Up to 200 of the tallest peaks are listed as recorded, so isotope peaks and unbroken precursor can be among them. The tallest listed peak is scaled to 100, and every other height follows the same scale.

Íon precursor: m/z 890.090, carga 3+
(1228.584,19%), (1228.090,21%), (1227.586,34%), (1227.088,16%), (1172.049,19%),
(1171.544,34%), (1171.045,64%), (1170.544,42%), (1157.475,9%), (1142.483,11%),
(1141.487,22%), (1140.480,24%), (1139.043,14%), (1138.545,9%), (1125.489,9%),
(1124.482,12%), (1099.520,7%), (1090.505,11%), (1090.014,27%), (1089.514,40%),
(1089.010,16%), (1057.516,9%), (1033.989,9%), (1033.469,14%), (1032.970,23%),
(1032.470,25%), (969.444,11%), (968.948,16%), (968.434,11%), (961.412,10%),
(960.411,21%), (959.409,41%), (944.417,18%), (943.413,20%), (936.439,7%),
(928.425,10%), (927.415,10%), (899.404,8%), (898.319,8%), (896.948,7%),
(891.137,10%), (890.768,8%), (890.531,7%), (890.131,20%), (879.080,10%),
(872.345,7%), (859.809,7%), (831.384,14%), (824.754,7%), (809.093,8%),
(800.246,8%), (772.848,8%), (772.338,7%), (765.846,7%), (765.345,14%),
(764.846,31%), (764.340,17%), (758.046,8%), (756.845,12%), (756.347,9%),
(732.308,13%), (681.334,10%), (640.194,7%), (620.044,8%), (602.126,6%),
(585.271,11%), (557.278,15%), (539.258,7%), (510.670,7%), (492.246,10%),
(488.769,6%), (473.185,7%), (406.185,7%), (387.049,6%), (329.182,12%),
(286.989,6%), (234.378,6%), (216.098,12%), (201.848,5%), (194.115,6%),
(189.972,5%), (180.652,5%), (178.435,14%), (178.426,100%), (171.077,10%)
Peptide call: NTLYLQM(+15.99)NSLRAEDTAVYYC(+57.02)AR
Certainty: strong
Runners-up: none
Modifications: oxidation on M7 and carbamidomethylation on C20; Measured neutral mass: 2667.248 Da; Residues whose order the peaks leave open: N1-T2, M7-A16, C20-R22
Annotated peaks: 1171.045 = y19²⁺+i; 1170.544 = y19²⁺; 1089.514 = y18²⁺+i; 1171.544 = y19²⁺+2i; 1227.586 = y20²⁺+i; 1090.014 = y18²⁺+2i; 1032.470 = y17²⁺; 1032.970 = y17²⁺+i; 1228.090 = y20²⁺+2i; 1172.049 = y19²⁺+3i; 1228.584 = y20²⁺+3i; 1089.010 = y18²⁺; 1227.088 = y20²⁺; 1033.469 = y17²⁺+2i; 831.384 = y6; 1139.043 = y19-CH4SO²⁺+i; 732.308 = y5; 216.098 = b2; 329.182 = b3; 968.434 = y16²⁺; 492.246 = b4; 1138.545 = y19-CH4SO²⁺; 406.185 = y3; 936.439 = y16-CH4SO²⁺

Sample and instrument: Species of origin: Homo sapiens. Sample conditions: material: synovial fluid, immunoprecipitated; clinical group: rheumatoid arthritis. The peptides come from proteins digested with trypsin. Precursors were fragmented using HCD; instrument: Orbitrap Fusion Lumos.